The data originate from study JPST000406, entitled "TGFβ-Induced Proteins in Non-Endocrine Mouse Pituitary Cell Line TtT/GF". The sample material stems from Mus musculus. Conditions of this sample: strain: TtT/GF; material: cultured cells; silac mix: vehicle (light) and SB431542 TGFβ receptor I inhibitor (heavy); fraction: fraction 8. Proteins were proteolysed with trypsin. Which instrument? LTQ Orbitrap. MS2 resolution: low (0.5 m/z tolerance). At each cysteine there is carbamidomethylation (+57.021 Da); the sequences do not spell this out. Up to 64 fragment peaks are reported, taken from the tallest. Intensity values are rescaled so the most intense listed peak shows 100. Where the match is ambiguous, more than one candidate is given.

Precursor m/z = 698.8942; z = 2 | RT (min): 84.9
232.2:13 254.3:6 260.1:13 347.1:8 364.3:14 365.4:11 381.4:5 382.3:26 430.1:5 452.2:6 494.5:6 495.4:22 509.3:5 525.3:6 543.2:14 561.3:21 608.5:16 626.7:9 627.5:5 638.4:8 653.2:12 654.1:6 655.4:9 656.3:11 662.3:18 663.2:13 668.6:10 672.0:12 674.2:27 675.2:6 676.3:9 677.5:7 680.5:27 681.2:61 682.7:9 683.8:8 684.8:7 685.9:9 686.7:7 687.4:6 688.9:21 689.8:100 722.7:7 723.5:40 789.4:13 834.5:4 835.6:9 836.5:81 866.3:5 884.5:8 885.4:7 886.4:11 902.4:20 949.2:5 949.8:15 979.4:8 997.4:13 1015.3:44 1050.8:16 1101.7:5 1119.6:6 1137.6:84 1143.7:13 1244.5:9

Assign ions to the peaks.
- 254.3: y2 +TK(+6)
- 382.3: y3 +Q
- 495.4: y4 +I
- 608.5: y5 +L
- 723.5: y6 +D
- 836.5: y7 +L
- 949.8: y8 +L
- 1050.8: y9 +T
- 1137.6: y10 +S
- 260.1: b2 +CV
- 347.1: b3 +S
- 561.3: b5 +TL
- 674.2: b6 +L
- 789.4: b7 +D
- 902.4: b8 +L
- 1015.3: b9 +I
- 1143.7: b10 +Q
- 1244.5: b11 +T
- 364.3: y3-H2O
- 1119.6: y10-H2O
- 430.1: b4-H2O
- 543.2: b5-H2O
- 656.3: b6-H2O
- 884.5: b8-H2O
- 997.4: b9-H2O
- 232.2: a2
- 689.8: parent-H2O 2+
- 675.2: b6 13C

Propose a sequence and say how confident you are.
#1 CVSTLLDLIQTK(+6), almost certain

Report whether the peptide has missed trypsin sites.
Count: 0.

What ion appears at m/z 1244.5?
m/z 1244.5 is identified as b11, representing the first 11 residues (CVSTLLDLIQT), charge 1+.